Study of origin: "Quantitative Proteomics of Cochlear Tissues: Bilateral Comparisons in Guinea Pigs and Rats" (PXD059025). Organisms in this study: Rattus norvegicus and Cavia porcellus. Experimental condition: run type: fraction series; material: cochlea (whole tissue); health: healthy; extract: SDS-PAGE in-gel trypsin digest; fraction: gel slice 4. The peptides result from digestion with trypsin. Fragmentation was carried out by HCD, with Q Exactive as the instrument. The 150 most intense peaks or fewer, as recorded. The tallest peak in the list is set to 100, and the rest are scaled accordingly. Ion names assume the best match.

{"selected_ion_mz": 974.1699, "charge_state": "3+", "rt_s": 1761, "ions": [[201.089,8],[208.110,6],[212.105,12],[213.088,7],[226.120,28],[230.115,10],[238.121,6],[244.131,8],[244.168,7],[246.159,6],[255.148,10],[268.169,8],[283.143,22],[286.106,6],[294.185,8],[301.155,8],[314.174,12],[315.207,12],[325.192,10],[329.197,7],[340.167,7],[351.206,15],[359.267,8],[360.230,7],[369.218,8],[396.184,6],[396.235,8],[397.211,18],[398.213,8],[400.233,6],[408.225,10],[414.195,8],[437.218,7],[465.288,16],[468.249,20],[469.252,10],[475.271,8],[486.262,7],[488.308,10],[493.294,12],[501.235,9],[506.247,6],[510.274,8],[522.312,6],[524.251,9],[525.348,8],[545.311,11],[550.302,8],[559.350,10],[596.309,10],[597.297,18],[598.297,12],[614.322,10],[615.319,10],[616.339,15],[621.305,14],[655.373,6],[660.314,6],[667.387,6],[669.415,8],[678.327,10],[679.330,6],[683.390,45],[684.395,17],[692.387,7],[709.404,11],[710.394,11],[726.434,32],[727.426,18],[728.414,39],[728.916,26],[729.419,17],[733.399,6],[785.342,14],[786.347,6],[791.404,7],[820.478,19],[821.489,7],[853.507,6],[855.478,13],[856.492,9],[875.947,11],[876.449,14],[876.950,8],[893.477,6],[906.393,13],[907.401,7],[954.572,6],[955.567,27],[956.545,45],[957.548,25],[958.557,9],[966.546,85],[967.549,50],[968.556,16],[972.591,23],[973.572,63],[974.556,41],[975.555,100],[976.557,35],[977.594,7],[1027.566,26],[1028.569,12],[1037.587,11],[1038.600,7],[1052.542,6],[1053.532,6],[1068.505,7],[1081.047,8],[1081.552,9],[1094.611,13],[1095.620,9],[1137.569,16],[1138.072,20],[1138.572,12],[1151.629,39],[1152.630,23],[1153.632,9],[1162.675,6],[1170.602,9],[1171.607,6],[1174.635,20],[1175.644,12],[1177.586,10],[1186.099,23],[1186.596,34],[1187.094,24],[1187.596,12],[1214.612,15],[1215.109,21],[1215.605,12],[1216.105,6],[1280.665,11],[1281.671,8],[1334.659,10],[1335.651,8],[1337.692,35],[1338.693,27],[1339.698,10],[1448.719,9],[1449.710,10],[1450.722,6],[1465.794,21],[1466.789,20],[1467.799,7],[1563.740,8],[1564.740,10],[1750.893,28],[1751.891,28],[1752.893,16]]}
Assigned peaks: b3-H2O (208.11), b3 (226.12), y2-NH3 (255.15), internal GPI (268.17), b4 (283.14), internal P[Oxidation]GD (286.11), internal GDK (301.16), internal GPIG (325.19), y3 (329.20), internal P[Oxidation]GLP[Oxidation] (397.21), internal P[Oxidation]GLP[Oxidation] iso1 (398.21), y4 (400.23), b6-H2O (475.27), a7 (522.31), internal P[Oxidation]GPAGQ (524.25), b7 (550.30), y7 (683.39), y7 iso1 (684.40), y16²⁺ (733.40), y9 (853.51), y19²⁺ (875.95), y19²⁺ iso1 (876.45), y19²⁺ iso2 (876.95), y10 (966.55), y10 iso1 (967.55), y10 iso2 (968.56), y11 (1037.59), y23²⁺ (1052.54), y24²⁺ (1081.05), y24²⁺ iso1 (1081.55), y12 (1094.61), y12 iso1 (1095.62), y25²⁺ (1137.57), y25²⁺ iso1 (1138.07), y25²⁺ iso2 (1138.57), y13 (1151.63), y13 iso1 (1152.63), y13 iso2 (1153.63), b14 (1170.60), b14 iso1 (1171.61), y26-NH3²⁺ (1177.59), y26²⁺ (1186.10), y26²⁺ iso1 (1186.60), y26²⁺ iso2 (1187.09), y26²⁺ iso3 (1187.60), y27²⁺ (1214.61), y27²⁺ iso1 (1215.11), y27²⁺ iso2 (1215.61), y27²⁺ iso3 (1216.11), y14 (1280.67), y14 iso1 (1281.67), y15 (1337.69), y15 iso1 (1338.69), y15 iso2 (1339.70), y16 (1465.79), y16 iso1 (1466.79), y16 iso2 (1467.80), y19 (1750.89), y19 iso1 (1751.89), y19 iso2 (1752.89)
Sequence: GPAGPIGPP[Oxidation]GPAGQP[Oxidation]GDKGEGGAP[Oxidation]GLP[Oxidation]GIAGPR
Match confidence: 75%
Competing matches: none close